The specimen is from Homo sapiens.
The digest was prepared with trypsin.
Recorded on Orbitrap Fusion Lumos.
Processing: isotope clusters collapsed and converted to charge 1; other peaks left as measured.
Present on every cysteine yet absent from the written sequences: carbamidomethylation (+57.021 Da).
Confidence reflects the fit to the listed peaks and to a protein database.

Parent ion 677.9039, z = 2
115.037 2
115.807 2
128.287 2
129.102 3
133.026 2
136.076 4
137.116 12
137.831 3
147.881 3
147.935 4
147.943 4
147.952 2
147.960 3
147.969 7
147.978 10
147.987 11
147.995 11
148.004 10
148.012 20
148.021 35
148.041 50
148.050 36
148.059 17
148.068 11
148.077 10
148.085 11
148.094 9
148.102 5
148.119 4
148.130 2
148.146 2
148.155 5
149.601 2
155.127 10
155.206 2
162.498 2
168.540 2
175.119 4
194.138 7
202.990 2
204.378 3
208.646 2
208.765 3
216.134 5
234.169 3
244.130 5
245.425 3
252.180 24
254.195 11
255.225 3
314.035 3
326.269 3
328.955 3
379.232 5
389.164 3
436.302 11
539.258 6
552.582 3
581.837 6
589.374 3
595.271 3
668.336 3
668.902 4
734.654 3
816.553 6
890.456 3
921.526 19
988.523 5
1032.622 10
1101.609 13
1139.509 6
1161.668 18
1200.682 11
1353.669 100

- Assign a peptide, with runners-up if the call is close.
  - GK[Label:13C(6)15N(2)]ESEK[Label:13C(6)15N(2)]ELALVK[Label:13C(6)15N(2)] (0.99)

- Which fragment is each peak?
  137.116 [y1-18], 155.127 [y1], 194.138 [b2], 254.195 [y2], 539.258 [b5], 668.902 [p-18^2], 816.553 [y7], 988.523 [b9], 1032.622 [y9], 1101.609 [b10], 1161.668 [y10], 1200.682 [b11]

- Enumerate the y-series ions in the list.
  y1, y2, y7, y9 and y10.